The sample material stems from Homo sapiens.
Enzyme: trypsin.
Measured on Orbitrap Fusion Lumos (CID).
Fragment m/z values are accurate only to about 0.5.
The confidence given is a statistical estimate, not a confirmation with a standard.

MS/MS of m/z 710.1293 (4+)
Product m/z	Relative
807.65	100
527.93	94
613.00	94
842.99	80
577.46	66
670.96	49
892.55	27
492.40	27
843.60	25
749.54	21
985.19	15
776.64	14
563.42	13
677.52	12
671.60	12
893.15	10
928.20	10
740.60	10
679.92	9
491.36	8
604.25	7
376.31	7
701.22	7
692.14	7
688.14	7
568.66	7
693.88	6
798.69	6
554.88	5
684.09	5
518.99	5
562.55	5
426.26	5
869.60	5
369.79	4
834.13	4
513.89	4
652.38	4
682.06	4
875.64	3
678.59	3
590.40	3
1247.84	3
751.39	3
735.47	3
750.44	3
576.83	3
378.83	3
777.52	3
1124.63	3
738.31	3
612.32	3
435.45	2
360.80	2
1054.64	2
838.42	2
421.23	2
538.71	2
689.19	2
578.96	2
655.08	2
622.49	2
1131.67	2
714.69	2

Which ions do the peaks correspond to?
| m/z | ion |
|---|---|
| 376.31 | y1 +K[TMT6plex] |
| 491.36 | y2 +D |
| 590.40 | y3 +V |
| 677.52 | y4 +S |
| 776.64 | y5 +V |
| 875.64 | y6 +V |
| 670.96 | y11++ |
| 807.65 | y13++ +WS |
| 842.99 | y14++ +A |
| 892.55 | y15++ +V |
| 928.20 | y16++ +A |
| 985.19 | y17++ +N |
| 869.60 | b6 |
| 492.40 | b7++ +N |
| 1054.64 | b8 +A |
| 527.93 | b8++ |
| 577.46 | b9++ +V |
| 613.00 | b10++ +A |
| 749.54 | b12++ +WS |
| 1124.63 | b20++ |
| 652.38 | b4-NH3 |
| 740.60 | b12-H2O++ |
| 678.59 | y4 isotope |
| 777.52 | y5 isotope |

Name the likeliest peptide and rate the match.
[TMT6plex]-QHSSSINAVAWSPSGSHVVSVDK[TMT6plex] (very strong, 99%)

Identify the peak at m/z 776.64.
Peak at m/z 776.64, assigned y5: the last 5 residues (VSVDK), charge 1+.

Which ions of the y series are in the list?
y1, y2, y3, y4, y5, y6, y11, y13, y14, y15, y16 and y17.

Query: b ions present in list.
b6, b7, b8, b9, b10, b12 and b20.

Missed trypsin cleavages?
None.